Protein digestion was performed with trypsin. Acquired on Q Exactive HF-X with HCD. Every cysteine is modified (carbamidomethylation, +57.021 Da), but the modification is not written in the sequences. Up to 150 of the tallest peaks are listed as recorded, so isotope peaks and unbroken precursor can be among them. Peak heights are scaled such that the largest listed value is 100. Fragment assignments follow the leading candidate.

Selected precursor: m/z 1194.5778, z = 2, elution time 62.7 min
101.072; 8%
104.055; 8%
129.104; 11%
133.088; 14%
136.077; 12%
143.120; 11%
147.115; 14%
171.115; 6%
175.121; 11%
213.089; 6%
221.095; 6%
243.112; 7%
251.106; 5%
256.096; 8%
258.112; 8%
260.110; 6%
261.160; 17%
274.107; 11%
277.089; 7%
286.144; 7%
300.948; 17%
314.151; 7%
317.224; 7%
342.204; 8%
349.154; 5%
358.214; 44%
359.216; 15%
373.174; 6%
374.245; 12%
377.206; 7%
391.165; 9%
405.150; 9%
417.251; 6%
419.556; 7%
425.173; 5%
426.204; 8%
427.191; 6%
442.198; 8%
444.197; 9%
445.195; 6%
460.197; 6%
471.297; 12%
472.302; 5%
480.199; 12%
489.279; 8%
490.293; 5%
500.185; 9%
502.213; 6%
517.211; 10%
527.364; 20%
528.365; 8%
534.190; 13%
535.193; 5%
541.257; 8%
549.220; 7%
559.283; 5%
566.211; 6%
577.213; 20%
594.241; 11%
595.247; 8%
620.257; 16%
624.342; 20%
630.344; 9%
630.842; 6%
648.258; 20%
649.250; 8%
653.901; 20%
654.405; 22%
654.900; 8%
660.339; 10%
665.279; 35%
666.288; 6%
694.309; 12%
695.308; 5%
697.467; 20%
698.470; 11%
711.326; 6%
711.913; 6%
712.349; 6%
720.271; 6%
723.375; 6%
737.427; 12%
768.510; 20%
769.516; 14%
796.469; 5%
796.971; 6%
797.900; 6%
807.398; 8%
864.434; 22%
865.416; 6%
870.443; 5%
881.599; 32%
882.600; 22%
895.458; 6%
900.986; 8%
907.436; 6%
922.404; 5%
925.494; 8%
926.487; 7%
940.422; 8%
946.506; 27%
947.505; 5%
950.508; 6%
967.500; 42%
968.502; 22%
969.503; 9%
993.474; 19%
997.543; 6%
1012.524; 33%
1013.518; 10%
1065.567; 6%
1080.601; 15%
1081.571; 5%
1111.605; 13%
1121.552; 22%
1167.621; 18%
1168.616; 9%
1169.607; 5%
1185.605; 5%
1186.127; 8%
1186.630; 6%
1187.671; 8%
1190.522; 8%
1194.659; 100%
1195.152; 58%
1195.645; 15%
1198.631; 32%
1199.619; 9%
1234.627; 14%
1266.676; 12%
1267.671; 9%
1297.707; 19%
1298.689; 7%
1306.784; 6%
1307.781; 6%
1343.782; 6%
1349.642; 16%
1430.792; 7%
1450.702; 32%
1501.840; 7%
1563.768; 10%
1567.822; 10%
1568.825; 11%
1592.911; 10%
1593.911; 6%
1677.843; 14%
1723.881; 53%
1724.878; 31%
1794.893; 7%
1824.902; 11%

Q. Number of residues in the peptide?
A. Its length is 22 residues.

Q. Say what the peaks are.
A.
147.12	y1
261.16	y2
374.25	y3
624.34	y5
737.43	y6
925.49	y8
1012.52	y9
1111.61	y10
1198.63	y11
1297.71	y12
1723.88	y16
221.10	b2
480.20	b4
594.24	b5
665.28	b6
1190.52	b11
129.10	y1-H2O
577.21	b5-NH3
648.26	b6-NH3
314.15	internal QNA
427.19	internal PDDV
445.20	internal MQNA
101.07	Q immonium
104.06	M immonium
136.08	Y immonium
595.25	b5 iso1
1724.88	y16 iso1

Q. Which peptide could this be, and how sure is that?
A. YGMQNAPDDVVSVSGMLSYLNK
Posterior probability: 99%
Probably mixed in: M[+15.9949]EQEWVTNELINTFYLPNK (2+), giving b2 277.09, y3 358.21, b3 405.15, y4 471.30, b4 534.19, b5 720.27